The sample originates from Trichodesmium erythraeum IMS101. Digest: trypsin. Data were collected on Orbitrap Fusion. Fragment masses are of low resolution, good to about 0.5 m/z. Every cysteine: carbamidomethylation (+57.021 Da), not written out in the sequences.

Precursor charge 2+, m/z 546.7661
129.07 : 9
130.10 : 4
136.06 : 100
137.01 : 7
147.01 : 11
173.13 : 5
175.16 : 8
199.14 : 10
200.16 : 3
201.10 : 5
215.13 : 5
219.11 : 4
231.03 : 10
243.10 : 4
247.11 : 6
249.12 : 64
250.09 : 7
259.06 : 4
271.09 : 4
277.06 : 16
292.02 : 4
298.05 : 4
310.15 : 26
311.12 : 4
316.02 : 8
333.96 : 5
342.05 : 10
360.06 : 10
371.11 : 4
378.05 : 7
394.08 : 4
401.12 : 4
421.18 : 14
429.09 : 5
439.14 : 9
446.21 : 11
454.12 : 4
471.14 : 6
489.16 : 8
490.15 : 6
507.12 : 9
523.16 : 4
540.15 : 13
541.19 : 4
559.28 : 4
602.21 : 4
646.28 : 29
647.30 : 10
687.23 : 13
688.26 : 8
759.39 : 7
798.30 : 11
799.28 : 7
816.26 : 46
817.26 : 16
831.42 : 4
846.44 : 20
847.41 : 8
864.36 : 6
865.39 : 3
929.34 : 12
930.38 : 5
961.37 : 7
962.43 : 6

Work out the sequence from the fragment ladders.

The neutral mass of the precursor (m/z 546.7661, 2+) is 1091.518 Da.

y-ion ladder, read starting at the C-terminus, from H2O plus a proton (19.018):
y1 147.01: +127.99 = K/Q
y2 310.15: +163.14 = Y
y3 439.14: +128.99 = E
y4 540.15: +101.01 = T
y5 687.23: +147.08 = F
y6 816.26: +129.03 = E
y7 929.34: +113.08 = L/I
End of the y ladder to MH+: 163.18 = Y

The spectrum is assigned to YLEFTEYK, calculated mass 1091.518 Da. Note that the steps do not separate L from I or K from Q.

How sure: almost certain
Fragment matches:
| m/z | ion |
|---|---|
| 147.01 | y1 |
| 310.15 | y2 |
| 439.14 | y3 |
| 540.15 | y4 |
| 687.23 | y5 |
| 816.26 | y6 |
| 929.34 | y7 |
| 277.06 | b2 |
| 129.07 | y1-H2O |
| 292.02 | y2-H2O |
| 421.18 | y3-H2O |
| 523.16 | y4-NH3 |
| 798.30 | y6-H2O |
| 259.06 | b2-H2O |
| 249.12 | a2 |
| 378.05 | a3 |
| 541.19 | y4 isotope |
| 817.26 | y6 isotope |
| 930.38 | y7 isotope |